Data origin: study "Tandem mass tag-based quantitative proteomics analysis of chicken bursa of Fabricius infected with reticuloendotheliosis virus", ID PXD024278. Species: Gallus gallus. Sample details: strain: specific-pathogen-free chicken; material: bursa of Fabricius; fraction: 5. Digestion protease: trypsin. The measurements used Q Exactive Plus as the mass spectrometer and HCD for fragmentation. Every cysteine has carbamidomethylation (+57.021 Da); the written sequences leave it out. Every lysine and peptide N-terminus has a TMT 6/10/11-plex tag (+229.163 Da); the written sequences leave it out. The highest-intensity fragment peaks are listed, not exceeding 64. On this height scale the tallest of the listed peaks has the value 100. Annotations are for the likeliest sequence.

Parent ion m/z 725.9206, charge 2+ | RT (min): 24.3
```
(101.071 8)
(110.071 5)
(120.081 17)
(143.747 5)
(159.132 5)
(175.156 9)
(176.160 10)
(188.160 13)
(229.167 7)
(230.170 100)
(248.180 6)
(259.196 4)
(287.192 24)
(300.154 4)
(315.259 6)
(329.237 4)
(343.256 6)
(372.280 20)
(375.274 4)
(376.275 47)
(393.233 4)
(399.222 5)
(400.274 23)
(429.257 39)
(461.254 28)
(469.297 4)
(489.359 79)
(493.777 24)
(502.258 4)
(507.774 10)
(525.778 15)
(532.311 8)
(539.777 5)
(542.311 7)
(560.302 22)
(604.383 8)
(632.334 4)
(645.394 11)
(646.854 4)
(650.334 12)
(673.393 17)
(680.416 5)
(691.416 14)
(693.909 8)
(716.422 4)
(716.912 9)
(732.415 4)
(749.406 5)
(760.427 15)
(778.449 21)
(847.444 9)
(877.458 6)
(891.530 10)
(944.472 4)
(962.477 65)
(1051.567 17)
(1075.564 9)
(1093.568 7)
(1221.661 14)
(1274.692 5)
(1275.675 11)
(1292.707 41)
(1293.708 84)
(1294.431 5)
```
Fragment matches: 376.275 -> y1, 489.359 -> y2, 604.383 -> y3, 691.416 -> y4, 778.449 -> y5, 891.530 -> y6, 1051.567 -> y7, 287.192 -> b1, 400.274 -> b2, 560.302 -> b3, 673.393 -> b4, 760.427 -> b5, 847.444 -> b6, 962.477 -> b7, 1075.564 -> b8, 944.472 -> b7-H2O, 259.196 -> a1, 372.280 -> a2, 532.311 -> a3, 645.394 -> a4, 716.912 -> precursor-H2O++, 230.170 -> intact tag
Sequence: GLCLSSDLK 99%
Mods: only the fixed ones
Mass error: -0.0 ppm
Explained intensity: 53%
Backbone bonds with an ion: 8 of 8
Precursor neutral mass: 1449.827 Da
Stretches of unproven order: none